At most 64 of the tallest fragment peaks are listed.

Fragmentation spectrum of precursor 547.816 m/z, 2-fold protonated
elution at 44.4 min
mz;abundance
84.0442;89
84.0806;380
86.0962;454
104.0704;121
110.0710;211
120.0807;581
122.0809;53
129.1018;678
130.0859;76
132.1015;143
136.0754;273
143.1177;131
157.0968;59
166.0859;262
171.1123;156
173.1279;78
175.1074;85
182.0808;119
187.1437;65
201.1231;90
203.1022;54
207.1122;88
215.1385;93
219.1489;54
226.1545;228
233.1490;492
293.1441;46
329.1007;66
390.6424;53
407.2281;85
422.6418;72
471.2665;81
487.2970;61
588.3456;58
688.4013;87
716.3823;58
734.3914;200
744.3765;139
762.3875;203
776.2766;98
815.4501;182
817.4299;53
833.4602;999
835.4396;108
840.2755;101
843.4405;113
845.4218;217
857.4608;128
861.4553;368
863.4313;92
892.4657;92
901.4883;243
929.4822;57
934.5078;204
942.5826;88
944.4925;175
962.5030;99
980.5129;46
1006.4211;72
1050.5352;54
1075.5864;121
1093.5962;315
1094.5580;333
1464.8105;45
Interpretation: FAKEVLPKY (35%)
Precursor neutral mass: 1093.617 Da
Marked peaks: 84.0442: E-H2O immonium; 84.0806: K-NH3 immonium; 86.0962: L/I immonium; 120.0807: F immonium; 136.0754: Y immonium; 182.0808: y(1); 293.1441: y(2)-NH3; 407.2281: y(3); 688.4013: b(6)

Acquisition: The study covers Homo sapiens and Human immunodeficiency virus 1. The sample: strain: CD4.221-C*12:02; material: B lymphoblastoid cells; treatment: HIV-1 NL4-3 infection; genotype: virus wild type; time: 3 days post infection; extract: HLA class I peptides (W6/32 immunoprecipitation); fraction: odd fraction pool. Note that the peptides were measured with no protease digestion. These spectra were measured on Q Exactive HF.